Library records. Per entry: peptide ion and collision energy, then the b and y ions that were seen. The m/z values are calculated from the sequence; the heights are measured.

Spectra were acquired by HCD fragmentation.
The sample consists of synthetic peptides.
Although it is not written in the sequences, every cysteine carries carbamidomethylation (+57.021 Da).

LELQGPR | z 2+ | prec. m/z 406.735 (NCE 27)
175.1190 2.0 = y1
243.1339 44.0 = b2
272.1717 3.0 = y2
285.6715 5.0 = y5^2
329.1932 27.0 = y3
356.2180 3.0 = b3
457.2518 31.0 = y4
570.3358 100.0 = y5
699.3784 36.0 = y6

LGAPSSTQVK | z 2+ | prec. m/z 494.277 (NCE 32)
147.1128 4.0 = y1
171.1128 55.0 = b2
242.1499 12.0 = b3
246.1812 2.0 = y2
373.7058 100.0 = y7^2
409.2243 6.0 = y8^2
475.2875 3.0 = y4
562.3195 12.0 = y5
649.3515 30.0 = y6
746.4043 58.0 = y7
817.4414 5.0 = y8
874.4629 21.0 = y9

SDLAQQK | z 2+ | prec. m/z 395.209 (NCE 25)
147.1128 25.0 = y1
203.0663 55.0 = b2
275.1714 17.0 = y2
294.1792 23.0 = y5^2
316.1503 17.0 = b3
351.6927 1.0 = y6^2
387.1874 2.0 = b4
403.2299 17.0 = y3
474.2671 100.0 = y4
587.3511 99.0 = y5
702.3781 19.0 = y6

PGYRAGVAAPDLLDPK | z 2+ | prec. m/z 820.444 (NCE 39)
147.1128 36.0 = y1
155.0815 5.0 = b2
244.1656 100.0 = y2
359.1925 7.0 = y3
422.2272 7.0 = b9^2
474.2459 5.0 = b4
528.2671 12.0 = b11^2
772.4100 7.0 = b8
843.4471 17.0 = b9
1055.5269 55.0 = b11
1168.6110 9.0 = b12
1281.6949 4.0 = b13
1396.7219 32.0 = b14

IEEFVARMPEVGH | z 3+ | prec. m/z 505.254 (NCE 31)
156.0768 100.0 = y1
213.0982 41.0 = y2
243.1339 34.0 = b2
269.6346 1.0 = y5^2
312.1666 15.0 = y3
372.1765 6.0 = b3
413.2054 2.0 = y7^2
441.2092 2.0 = y4
448.7240 9.0 = y8^2
498.2582 13.0 = y9^2
538.2620 9.0 = y5
571.7924 24.0 = y10^2
636.3137 49.0 = y11^2
669.3025 18.0 = y6
700.8350 36.0 = y12^2
825.4036 3.0 = y7
896.4407 6.0 = y8
995.5091 4.0 = y9